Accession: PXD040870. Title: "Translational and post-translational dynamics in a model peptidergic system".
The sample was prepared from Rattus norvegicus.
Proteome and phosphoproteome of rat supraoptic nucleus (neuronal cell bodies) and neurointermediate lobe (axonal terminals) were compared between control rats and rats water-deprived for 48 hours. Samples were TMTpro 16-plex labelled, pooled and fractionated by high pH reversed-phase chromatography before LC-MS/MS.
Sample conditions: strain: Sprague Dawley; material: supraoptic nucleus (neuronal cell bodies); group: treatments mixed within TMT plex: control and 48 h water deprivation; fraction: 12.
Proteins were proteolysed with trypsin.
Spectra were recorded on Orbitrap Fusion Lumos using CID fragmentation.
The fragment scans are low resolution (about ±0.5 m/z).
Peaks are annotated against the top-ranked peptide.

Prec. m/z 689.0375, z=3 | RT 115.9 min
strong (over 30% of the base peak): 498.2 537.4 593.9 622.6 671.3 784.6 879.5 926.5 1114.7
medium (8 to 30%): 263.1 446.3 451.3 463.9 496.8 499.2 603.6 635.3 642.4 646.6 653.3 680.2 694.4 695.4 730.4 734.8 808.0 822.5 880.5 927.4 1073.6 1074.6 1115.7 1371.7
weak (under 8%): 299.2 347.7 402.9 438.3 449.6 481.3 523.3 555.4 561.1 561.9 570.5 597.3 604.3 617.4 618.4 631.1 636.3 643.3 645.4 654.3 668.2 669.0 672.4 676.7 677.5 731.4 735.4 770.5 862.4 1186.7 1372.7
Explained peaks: {"y(5)++": 299.2, "y(6)++": 347.7, "b(5)++": 463.9, "y(4)-NH3": 481.3, "y(9)++": 496.8, "y(4)": 498.2, "y(4) isotope": 499.2, "b(6)++": 537.4, "a(2)": 555.4, "y(10)++": 570.5, "b(7)++": 593.9, "y(5)": 597.3, "b(8)++": 622.6, "y(12)++": 668.2, "y(6)": 694.4, "y(6) isotope": 695.4, "b(3)": 730.4, "b(3) isotope": 731.4, "b(10)++": 734.8, "b(11)++": 784.6, "y(7)": 822.5, "y(8)-NH3": 862.4, "y(8)": 879.5, "y(8) isotope": 880.5, "b(5)": 926.5, "b(5) isotope": 927.4, "b(6)": 1073.6, "b(6) isotope": 1074.6, "b(7)": 1186.7, "b(9)": 1371.7, "b(9) isotope": 1372.7}
Ranking: {"[+304.2071]-M[+15.9949]MFPVFLGQPVPPER": "weak, 55%", "[+304.2071]-MM[+15.9949]FPVFLGQPVPPER": "weak, 45%"}
Protein: glutathione transferase (Gstt3, A0A8I6GKZ0)